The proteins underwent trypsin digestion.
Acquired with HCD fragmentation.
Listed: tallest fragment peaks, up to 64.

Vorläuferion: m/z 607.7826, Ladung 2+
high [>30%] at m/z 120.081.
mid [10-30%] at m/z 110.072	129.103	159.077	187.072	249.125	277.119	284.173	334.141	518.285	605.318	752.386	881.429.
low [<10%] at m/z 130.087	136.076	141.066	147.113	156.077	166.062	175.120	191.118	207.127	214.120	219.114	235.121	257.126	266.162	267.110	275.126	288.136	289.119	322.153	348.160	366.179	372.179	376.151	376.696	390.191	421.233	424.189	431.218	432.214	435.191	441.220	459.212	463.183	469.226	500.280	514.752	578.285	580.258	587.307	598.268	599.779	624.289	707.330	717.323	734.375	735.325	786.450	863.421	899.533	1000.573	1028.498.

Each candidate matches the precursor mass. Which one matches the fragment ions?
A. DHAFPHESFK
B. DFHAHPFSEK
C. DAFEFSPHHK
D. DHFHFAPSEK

Option C.

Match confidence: very high, 99%
Fragment ions: y(1) +K 147.113 | y(2) +H 284.173 | y(3) +H 421.233 | y(4) +P 518.285 | y(5) +S 605.318 | y(6) +F 752.386 | y(6) 2+ 376.696 | y(7) +E 881.429 | y(7) 2+ 441.220 | y(8) +F 1028.498 | y(8) 2+ 514.752 | b(2) +DA 187.072 | b(3) +F 334.141 | b(4) +E 463.183 | y(1)-H2O 129.103 | y(1)-NH3 130.087 | y(2)-H2O 266.162 | y(5)-H2O 587.307 | y(6)-H2O 734.375 | y(7)-H2O 863.421 | y(7)-H2O 2+ 432.214 | a(2) 159.077 | a(4) 435.191 | AF-CO internal 191.118 | AF internal 219.114 | PH internal 235.121 | FE-CO internal 249.125 | HH internal 275.126 | FE internal 277.119 | SPH internal 322.153 | AFE internal 348.160 | PHH internal 372.179 | FEF internal 424.189 | SPHH internal 459.212 | immonium H 110.072 | immonium F 120.081